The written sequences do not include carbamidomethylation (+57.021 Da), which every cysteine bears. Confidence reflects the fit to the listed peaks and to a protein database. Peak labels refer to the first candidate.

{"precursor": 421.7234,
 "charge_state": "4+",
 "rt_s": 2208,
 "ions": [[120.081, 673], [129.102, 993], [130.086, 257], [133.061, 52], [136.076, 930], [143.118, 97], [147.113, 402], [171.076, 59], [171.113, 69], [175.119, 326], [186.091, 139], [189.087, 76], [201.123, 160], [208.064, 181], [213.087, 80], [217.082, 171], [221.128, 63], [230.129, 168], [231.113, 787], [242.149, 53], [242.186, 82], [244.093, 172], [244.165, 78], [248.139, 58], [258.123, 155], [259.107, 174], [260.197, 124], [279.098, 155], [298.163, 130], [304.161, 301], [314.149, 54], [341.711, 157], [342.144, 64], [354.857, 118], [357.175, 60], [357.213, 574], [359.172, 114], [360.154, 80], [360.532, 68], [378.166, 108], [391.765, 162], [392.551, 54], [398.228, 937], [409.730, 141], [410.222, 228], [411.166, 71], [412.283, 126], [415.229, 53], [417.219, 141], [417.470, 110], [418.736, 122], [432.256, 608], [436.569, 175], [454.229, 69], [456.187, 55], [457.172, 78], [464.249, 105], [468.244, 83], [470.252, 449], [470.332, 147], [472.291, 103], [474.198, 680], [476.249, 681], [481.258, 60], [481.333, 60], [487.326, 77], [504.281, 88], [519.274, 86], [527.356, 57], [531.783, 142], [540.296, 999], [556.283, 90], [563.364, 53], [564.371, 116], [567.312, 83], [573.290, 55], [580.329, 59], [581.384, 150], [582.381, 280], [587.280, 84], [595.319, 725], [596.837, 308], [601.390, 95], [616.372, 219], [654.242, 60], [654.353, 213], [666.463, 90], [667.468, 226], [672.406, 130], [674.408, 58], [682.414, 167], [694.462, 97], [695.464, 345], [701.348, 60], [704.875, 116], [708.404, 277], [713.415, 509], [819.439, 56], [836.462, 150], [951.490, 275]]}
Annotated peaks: y1 175.119 | y2 304.161 | y3 432.256 | y4 595.319 | y4 2+ 298.163 | y5 708.404 | y6 836.462 | y6 2+ 418.736 | y7 951.490 | y7 2+ 476.249 | y8 2+ 540.296 | y8 3+ 360.532 | y9 2+ 596.837 | y9 3+ 398.228 | y10 2+ 654.353 | y10 3+ 436.569 | y11 2+ 704.875 | y11 3+ 470.252 | y12 3+ 519.274 | y3-NH3 415.229 | y6-NH3 819.439 | y6-H2O 2+ 409.730 | y6-NH3 2+ 410.222 | y8-NH3 2+ 531.783 | b2-H2O 258.123 | b2-NH3 259.107 | b3-H2O 359.172 | b3-NH3 360.154 | b4-H2O 474.198 | b5-H2O 587.280 | a2 248.139 | prec-H2O 4+ 417.219 | prec-NH3 4+ 417.470 | internal-TD-CO 189.087 | internal-TD 217.082 | internal-QL 242.149 | internal-LK 242.186 | internal-DQ 244.093 | internal-DQL 357.175 | internal-DLK 357.213 | immonium F 120.081 | immonium Y 136.076
Rank 1: QFTDLKDQLYKER
How sure: 0.99
Elemental formula: C75H118N20O24
Monoisotopic mass: 1682.8628 Da
Cleavages seen: 12 of 12
Protein match: Breast cancer metastasis-suppressor 1-like protein (BRMS1L, Q5PSV4)
Residues: 71-83
Neutral mass: 1682.864 Da
Stretches of unproven order: none

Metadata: Sample organism: Homo sapiens. Cleavage enzyme: trypsin. Fragmentation was carried out by HCD.